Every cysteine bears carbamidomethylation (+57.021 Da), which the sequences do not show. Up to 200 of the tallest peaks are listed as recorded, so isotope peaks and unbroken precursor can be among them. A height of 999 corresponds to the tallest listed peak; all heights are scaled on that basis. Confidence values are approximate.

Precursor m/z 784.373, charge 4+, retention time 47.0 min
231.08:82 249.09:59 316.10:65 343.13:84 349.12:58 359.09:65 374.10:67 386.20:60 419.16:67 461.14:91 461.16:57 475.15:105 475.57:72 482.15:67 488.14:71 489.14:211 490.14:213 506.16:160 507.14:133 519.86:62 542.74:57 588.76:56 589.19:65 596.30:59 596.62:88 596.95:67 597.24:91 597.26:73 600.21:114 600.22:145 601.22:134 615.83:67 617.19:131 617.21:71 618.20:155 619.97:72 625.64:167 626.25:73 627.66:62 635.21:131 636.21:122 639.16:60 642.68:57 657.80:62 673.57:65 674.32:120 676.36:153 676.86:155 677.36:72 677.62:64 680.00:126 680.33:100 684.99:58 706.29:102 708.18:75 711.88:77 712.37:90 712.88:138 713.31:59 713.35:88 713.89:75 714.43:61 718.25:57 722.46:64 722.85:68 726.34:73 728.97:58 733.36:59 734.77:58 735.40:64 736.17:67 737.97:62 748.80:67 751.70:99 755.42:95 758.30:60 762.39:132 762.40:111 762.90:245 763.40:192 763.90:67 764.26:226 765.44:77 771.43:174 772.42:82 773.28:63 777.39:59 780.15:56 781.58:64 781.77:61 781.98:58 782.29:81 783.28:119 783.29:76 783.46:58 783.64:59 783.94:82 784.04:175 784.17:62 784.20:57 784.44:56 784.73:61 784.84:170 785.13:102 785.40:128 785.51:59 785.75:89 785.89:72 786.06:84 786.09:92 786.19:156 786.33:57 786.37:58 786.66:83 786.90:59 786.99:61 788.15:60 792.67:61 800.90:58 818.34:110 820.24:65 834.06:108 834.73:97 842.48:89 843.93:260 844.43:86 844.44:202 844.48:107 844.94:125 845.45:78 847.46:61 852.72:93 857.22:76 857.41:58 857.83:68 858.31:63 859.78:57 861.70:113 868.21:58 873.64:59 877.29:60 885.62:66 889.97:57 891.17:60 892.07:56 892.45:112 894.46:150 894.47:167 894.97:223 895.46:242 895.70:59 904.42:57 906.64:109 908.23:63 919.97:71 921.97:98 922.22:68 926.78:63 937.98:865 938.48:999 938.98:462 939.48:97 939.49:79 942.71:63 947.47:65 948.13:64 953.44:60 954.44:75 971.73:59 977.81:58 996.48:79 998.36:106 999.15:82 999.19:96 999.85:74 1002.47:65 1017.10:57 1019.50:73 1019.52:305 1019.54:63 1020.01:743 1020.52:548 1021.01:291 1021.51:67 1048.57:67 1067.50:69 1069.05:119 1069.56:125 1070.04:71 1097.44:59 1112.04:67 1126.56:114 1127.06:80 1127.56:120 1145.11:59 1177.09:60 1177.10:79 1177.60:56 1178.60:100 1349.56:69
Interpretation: EFDDQFTDVYSTYTAYAFKAPGRSNLK [99%]
Calculated monoisotopic mass: 3133.4669 Da
Intensity explained: 20%
Bonds covered: 13 of 26
Protein match: Ubiquinol-cytochrome-c reductase complex core protein 2, mitochondrial (P43265)
Neutral mass: 3133.463 Da
Order taken from the database: E1-Q5, T14-K19, G22-R23, S24-K27
Peak assignments:
m/z 461.14: y4
m/z 489.14: b4-H2O
m/z 617.19: y5 or b5-H2O
m/z 618.20: b5-NH3
m/z 635.21: b5
m/z 674.32: y6
m/z 762.39: y14²⁺
m/z 764.26: b6-H2O
m/z 765.44: b6-H2O isotope
m/z 771.43: y7
m/z 772.42: y7 isotope
m/z 782.29: b6
m/z 842.48: y8
m/z 843.93: y15²⁺
m/z 892.45: b15²⁺ or b23³⁺
m/z 894.47: y16²⁺
m/z 938.48: y17²⁺
m/z 998.36: b8
m/z 1020.01: y18²⁺
m/z 1069.05: y19²⁺
m/z 1097.44: b9
m/z 1126.56: y20²⁺

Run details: The specimen is from Euglena gracilis. Sample conditions: strain: NIES-48; material: cells; treatment: anaerobic (sealed, dark, no shaking, 2 days); medium: nitrogen-free modified Cramer-Myers medium pH 3.5; extract: K-epsilon-GG ubiquitin remnant peptide enrichment; method: timsTOF HT, 60 min gradient, DDA. Protein cleavage by trypsin. Expect fragment mass errors of up to 0.5 m/z.